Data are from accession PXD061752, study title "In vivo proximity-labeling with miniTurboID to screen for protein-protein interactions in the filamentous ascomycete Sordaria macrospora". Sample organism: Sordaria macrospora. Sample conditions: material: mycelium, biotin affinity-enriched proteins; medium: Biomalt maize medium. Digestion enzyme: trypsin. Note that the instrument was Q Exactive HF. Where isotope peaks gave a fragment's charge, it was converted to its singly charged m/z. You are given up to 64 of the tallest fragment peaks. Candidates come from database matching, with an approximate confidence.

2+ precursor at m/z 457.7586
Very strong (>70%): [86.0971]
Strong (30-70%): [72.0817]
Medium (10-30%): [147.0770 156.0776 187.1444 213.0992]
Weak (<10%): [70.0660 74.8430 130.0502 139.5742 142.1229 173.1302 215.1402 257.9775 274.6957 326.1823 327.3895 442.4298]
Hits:
1. LTVFQLGH - 0.95
Modifications: none; Precursor error: +0.5 ppm; Intensity explained: 66%; Backbone bonds with an ion: 4 of 7; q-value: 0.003; Organism: Sordaria macrospora; Measured neutral mass: 913.503 Da; Specificity: one end was not made by the enzyme; Order not shown by the fragments: L1-T2, V3-Q5
Interpreted peaks:
156.0776 y1
213.0992 y2
326.1823 y3
215.1402 b2
187.1444 a2
72.0817 V immonium
86.0971 L/I immonium